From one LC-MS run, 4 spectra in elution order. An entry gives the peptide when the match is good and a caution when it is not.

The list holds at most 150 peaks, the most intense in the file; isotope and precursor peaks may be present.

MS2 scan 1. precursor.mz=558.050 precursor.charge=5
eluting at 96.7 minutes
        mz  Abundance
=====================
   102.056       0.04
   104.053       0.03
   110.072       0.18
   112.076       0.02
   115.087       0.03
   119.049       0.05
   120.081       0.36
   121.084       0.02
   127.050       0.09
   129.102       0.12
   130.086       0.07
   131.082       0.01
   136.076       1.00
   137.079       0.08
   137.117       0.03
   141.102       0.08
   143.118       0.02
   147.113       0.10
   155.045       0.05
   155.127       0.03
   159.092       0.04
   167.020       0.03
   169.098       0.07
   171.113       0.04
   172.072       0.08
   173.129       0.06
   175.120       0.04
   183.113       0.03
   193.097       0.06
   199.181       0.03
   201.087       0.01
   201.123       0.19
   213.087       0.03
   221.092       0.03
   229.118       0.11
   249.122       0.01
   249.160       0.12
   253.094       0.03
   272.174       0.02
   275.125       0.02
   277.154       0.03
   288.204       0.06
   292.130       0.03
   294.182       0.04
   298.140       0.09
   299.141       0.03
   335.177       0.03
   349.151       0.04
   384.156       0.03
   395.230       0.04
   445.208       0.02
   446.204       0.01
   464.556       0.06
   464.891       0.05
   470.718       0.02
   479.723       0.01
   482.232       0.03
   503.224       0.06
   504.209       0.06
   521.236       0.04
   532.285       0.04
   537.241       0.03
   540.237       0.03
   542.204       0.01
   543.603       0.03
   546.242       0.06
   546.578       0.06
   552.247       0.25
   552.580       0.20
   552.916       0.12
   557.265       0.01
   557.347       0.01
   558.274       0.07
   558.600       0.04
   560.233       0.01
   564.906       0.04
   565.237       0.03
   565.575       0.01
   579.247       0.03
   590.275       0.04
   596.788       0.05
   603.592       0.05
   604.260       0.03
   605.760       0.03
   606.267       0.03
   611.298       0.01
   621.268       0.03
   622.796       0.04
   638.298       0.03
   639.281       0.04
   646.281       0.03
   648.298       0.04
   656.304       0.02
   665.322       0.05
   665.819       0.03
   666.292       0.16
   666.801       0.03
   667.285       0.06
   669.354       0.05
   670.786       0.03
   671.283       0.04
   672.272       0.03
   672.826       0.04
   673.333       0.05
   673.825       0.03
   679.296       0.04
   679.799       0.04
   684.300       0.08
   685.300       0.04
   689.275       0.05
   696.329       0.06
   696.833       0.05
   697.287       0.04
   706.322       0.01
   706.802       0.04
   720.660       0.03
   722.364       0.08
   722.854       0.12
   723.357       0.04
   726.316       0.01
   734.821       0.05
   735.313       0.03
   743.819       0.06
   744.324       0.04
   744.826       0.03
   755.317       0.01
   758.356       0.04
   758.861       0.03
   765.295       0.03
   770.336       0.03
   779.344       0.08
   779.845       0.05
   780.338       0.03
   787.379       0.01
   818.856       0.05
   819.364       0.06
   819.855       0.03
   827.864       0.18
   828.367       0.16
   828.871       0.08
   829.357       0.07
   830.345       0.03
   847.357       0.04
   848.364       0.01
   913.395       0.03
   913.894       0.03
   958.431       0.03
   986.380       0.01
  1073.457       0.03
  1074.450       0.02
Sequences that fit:
#1 QATYGYYLGNPAEFHDSSDHHTFK via the M+1 peak, probability 75%
#2 QATYGYYLGN(+0.98)PAEFHDSSDHHTFK, probability 10%
The 1 Da shift has two readings: isotope or deamidation.
From protein: Reticulocalbin-1 (RCN1, Q15293)
Protein's organism: Homo sapiens
Observed mass: 2785.214 Da (M+1 peak)
Labelled peaks under the best match: Imm-E (102.056), Imm-H (110.072), Imm-F (120.081), Imm-F M+1 (121.084), y1-H2O (129.102), y1-NH3 (130.086), Imm-Y (136.076), Imm-Y M+1 (137.079), int PA-CO (141.102), int LG-CO (143.118), y1 (147.113), int PA (169.098), int LG (171.113), int GN (172.072), int YG-CO (193.097), int AE (201.087), int YG (221.092), int TF (249.122), int HD (253.094), int HH (275.125), y2-NH3 (277.154), y2 (294.182), int PAE (298.140), int PAE M+1 (299.141), y5++ (335.177), int YGY (384.156), y3 (395.230), int PAEF (445.208), b4-H2O (446.204), y8-H2O++ (470.718), y8++ (479.723), b5-H2O (503.224), b5-NH3 (504.209), b5 (521.236), y4 (532.285), y9++ (537.241), y14+++ (552.247), y14+++ M+1 (552.580), y14+++ M+2 (552.916), y10++ (605.760), y10++ M+1 (606.267), a6 (656.304), b6-H2O (666.292), b6-NH3 (667.285), y5 (669.354), y11-NH3++ (670.786), y11-NH3++ M+1 (671.283), y11++ (679.296), y11++ M+1 (679.799), b6 (684.300), b6 M+1 (685.300), y12-H2O++ (734.821), y12-NH3++ (735.313), y12++ (743.819), y12++ M+1 (744.324), y12++ M+2 (744.826), y13-H2O++ (770.336), y13++ (779.344), y13++ M+1 (779.845), y14-H2O++ (818.856), y14-NH3++ (819.364), y14++ (827.864), y14++ M+1 (828.367), y14++ M+2 (828.871), b7-H2O (829.357), b7-NH3 (830.345), b7 (847.357), b7 M+1 (848.364), y16++ (913.395), y16++ M+1 (913.894), y8 (958.431), y9 (1073.457)

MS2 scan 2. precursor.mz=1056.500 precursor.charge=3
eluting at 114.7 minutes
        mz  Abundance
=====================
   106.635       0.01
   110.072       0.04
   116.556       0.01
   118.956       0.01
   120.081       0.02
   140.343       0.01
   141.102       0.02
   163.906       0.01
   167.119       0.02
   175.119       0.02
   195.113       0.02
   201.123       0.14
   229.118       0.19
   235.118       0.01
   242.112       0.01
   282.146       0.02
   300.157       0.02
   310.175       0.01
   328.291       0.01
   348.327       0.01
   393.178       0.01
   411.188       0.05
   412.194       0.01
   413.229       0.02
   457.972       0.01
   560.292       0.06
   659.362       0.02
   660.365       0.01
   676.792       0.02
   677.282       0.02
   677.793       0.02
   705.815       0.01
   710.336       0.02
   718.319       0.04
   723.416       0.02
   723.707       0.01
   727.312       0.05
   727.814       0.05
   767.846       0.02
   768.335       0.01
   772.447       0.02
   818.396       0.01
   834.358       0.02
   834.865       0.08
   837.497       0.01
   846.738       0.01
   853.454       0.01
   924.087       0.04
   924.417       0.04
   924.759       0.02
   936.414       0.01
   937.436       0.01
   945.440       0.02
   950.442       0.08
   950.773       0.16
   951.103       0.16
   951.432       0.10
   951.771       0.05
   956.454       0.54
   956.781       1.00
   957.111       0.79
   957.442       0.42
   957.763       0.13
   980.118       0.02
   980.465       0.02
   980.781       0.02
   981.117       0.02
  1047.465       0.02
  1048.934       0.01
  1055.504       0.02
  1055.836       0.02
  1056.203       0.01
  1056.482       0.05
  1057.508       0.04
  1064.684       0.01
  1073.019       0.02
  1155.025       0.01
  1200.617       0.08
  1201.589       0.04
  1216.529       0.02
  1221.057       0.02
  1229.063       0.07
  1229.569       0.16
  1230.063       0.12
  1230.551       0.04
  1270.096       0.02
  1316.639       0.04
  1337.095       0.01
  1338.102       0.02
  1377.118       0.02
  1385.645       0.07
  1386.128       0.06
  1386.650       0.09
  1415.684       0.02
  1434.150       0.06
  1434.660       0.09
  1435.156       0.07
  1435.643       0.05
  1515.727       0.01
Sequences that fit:
#1 DLAPPSEPSESFQEHTVDGEN(+0.98)QIVFTHR, probability 50%
#2 DLAPPSEPSESFQEHTVDGENQ(+0.98)IVFTHR, probability 35%
#3 DLAPPSEPSESFQEHTVDGENQIVFTHR via the M+1 peak, probability 5%
From protein: Tenascin (TNC, P24821)
Protein's organism: Homo sapiens
Observed mass: 3166.478 Da
Labelled peaks under the best match: Imm-H (110.072), Imm-F (120.081), y1 (175.119), a2 (201.123), b2 (229.118), b3-H2O (282.146), b3 (300.157), int PPSE (411.188), int PPSE M+1 (412.194), y3 (413.229), y4 (560.292), y5 (659.362), y5 M+1 (660.365), b7 (710.336), y6 (772.447), y14-H2O++ (818.396), y25+++ (956.781), y25+++ M+1 (957.111), y25+++ M+2 (957.442), y18++ (1073.019), y10 (1201.589), y21-NH3++ (1221.057), y21++ (1229.569), y21++ M+1 (1230.063), y11 (1316.639), y24-H2O++ (1377.118), b13 (1385.645), y24++ (1386.128), b13 M+1 (1386.650), y12 (1415.684)

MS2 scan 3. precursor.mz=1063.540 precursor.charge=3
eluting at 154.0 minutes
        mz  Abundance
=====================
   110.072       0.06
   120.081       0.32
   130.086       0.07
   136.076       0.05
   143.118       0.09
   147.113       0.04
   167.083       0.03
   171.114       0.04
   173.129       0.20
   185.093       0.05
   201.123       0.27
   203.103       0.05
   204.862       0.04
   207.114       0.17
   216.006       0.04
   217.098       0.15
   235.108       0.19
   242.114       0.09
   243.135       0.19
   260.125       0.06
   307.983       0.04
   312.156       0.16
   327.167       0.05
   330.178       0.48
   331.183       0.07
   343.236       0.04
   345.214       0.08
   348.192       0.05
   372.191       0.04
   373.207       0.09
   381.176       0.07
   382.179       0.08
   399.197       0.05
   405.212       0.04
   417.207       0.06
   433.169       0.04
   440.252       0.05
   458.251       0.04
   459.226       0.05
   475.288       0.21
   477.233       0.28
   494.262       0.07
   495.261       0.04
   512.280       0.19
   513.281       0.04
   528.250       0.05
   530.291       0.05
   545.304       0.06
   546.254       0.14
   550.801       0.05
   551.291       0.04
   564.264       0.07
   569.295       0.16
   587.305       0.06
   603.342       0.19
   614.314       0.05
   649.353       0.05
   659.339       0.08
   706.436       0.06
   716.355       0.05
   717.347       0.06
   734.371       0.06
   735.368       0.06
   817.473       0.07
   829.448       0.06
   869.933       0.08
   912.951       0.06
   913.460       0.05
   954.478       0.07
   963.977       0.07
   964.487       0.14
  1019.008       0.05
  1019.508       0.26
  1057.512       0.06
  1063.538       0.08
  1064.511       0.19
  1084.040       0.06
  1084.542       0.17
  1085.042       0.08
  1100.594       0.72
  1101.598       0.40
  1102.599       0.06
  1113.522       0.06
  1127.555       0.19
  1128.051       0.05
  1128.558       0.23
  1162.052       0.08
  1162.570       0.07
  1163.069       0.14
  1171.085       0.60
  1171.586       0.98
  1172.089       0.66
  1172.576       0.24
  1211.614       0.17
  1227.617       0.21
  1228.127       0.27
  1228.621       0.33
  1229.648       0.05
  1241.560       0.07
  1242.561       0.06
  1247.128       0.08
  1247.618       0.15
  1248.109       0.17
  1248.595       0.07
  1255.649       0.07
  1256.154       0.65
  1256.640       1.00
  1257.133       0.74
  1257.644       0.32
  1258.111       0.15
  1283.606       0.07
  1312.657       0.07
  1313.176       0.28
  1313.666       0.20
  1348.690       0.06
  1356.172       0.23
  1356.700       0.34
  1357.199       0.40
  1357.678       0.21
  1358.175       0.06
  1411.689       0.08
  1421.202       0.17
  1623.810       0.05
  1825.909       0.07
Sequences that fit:
#1 FSLESLGISSLQTSDHGTVQ(+0.98)PGETIQSQIK, probability 99%
Modifications: deamidation on Q20
Matched intensity: 64%
From protein: Protein-glutamine gamma-glutamyltransferase 4 (TGM4, P49221)
Protein's organism: Homo sapiens
Observed mass: 3187.598 Da
Order not fixed by the main ion series: F1-S2, L11-Q12, H16-V19, P21-E23, T24-I25, S27-I29
Labelled peaks: Imm-H (110.072), Imm-F (120.081), y1-NH3 (130.086), int LG-CO (143.118), y1 (147.113), int LG (171.114), int SL-CO (173.129), int SL (201.123), a2 (207.114), b2-H2O (217.098), b2 (235.108), int LE (243.135), b3-H2O (330.178), b3-H2O M+1 (331.183), b3 (348.192), b4-H2O (459.226), y4 (475.288), b4 (477.233), b5-H2O (546.254), y10++ (550.801), b5 (564.264), y5 (603.342), b6-H2O (659.339), b7-H2O (716.355), b7 (734.371), b7 M+1 (735.368), y7 (817.473), b8-H2O (829.448), y16++ (869.933), y18++ (963.977), y18++ M+1 (964.487), y19-H2O++ (1019.008), y19-NH3++ (1019.508), parent+++ (1063.538), y20++ (1084.542), y20++ M+1 (1085.042), y10 (1100.594), y10 M+1 (1101.598), y10 M+2 (1102.599), b22-NH3++ (1113.522), y22-H2O++ (1162.570), y22-NH3++ (1163.069), y22++ (1171.586), y22++ M+1 (1172.089), y11-H2O (1211.614), y11 (1229.648), y24-H2O++ (1247.618), y24-H2O++ M+1 (1248.109), y24++ (1256.640), y24++ M+1 (1257.133), y24++ M+2 (1257.644), y25++ (1313.176), y26++ (1356.700), y26++ M+1 (1357.199), b26++ (1357.678), b26++ M+1 (1358.175), y27++ (1421.202), y15 (1623.810), y17 (1825.909)

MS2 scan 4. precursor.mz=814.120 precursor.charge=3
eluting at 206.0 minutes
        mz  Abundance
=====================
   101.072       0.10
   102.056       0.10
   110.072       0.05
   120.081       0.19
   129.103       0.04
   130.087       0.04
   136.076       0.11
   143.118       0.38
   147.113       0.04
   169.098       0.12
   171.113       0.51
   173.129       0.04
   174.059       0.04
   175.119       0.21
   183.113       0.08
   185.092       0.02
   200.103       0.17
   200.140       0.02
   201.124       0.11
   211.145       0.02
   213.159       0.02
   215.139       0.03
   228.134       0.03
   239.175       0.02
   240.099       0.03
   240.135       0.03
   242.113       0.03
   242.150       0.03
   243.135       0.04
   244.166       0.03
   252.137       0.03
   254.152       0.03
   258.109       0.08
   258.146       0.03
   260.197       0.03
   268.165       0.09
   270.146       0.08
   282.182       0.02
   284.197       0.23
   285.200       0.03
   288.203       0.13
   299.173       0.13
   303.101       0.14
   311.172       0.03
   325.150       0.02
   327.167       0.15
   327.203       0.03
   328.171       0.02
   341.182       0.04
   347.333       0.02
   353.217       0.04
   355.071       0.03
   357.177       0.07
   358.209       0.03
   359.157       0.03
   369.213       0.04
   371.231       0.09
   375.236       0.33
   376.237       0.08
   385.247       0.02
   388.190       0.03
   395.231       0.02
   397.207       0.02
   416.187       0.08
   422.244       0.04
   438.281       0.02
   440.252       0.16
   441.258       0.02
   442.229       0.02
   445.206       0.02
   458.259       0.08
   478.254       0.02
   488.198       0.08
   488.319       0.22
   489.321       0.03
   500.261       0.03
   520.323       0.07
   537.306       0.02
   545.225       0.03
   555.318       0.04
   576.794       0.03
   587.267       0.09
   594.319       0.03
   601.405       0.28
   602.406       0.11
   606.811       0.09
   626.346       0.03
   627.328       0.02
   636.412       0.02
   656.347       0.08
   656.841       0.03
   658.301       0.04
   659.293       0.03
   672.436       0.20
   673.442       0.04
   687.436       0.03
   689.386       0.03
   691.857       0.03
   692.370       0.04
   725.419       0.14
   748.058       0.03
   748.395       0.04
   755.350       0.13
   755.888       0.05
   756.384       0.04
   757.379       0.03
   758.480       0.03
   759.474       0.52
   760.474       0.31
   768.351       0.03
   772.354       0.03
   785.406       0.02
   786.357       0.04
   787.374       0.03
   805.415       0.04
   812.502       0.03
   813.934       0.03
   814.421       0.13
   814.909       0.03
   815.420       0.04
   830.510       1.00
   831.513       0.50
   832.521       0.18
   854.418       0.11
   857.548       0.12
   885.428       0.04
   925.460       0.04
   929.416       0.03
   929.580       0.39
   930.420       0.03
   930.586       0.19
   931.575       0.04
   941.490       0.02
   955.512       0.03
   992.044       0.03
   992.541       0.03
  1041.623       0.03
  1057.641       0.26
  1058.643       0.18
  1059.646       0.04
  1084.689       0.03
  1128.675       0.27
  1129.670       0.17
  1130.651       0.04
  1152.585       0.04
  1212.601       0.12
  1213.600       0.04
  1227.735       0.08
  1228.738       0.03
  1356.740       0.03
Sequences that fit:
#1 AVLSSPAVTEQEVAQVASAILSLR via the M+1 peak, probability 90%
Modifications: none
Matched intensity: 71%
From protein: Laminin subunit beta-3 (LAMB3, Q13751)
Protein's organism: Homo sapiens
Observed mass: 2439.338 Da (M+1 peak)
Order not fixed by the main ion series: A1-V2, T9-E10, Q11-E12
Labelled peaks: Imm-Q (101.072), Imm-E (102.056), a2 (143.118), int PA (169.098), b2 (171.113), int LS-CO (173.129), y1 (175.119), int LS-H2O (183.113), int SP (185.092), int AQ (200.103), int QV-CO (200.140), int LS (201.124), int VL (213.159), int QV (228.134), int EQ-H2O (240.099), int VAS-H2O (240.135), int EQ (258.109), int VAS (258.146), int PAV (268.165), b3 (284.197), b3 M+1 (285.200), y2 (288.203), int VAQ (299.173), b4-H2O (353.217), int QEV (357.177), y3-NH3 (358.209), int TEQ (359.157), int PAVT (369.213), b4 (371.231), y3 (375.236), y3 M+1 (376.237), int SAIL (385.247), b5-H2O (440.252), b5-H2O M+1 (441.258), b5 (458.259), int TEQE (488.198), y4 (488.319), y4 M+1 (489.321), y10-H2O++ (520.323), b6-H2O (537.306), b6 (555.318), y5 (601.405), y5 M+1 (602.406), b7 (626.346), y6 (672.436), y6 M+1 (673.442), b8 (725.419), y7 (759.474), y7 M+1 (760.474), y8-H2O (812.502), y8 (830.510), y8 M+1 (831.513), y8 M+2 (832.521), y9 (929.580), y9 M+1 (930.586), b10 (955.512), y10 (1057.641), y10 M+1 (1058.643), y10 M+2 (1059.646), y11 (1128.675), y11 M+1 (1129.670), b12 (1212.601), b12 M+1 (1213.600), y12 (1227.735), y12 M+1 (1228.738)

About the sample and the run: The sample was obtained from Homo sapiens. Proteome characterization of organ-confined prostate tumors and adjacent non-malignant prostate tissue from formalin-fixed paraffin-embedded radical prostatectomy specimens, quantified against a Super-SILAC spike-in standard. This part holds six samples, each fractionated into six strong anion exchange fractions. The sample: material: prostate tissue, FFPE radical prostatectomy; method: Super-SILAC spike-in standard, Q Exactive; extract: whole cell protein extract, FASP digest, SAX fractionation. Enzymatic digestion was performed using trypsin. Fragmentation mode: HCD.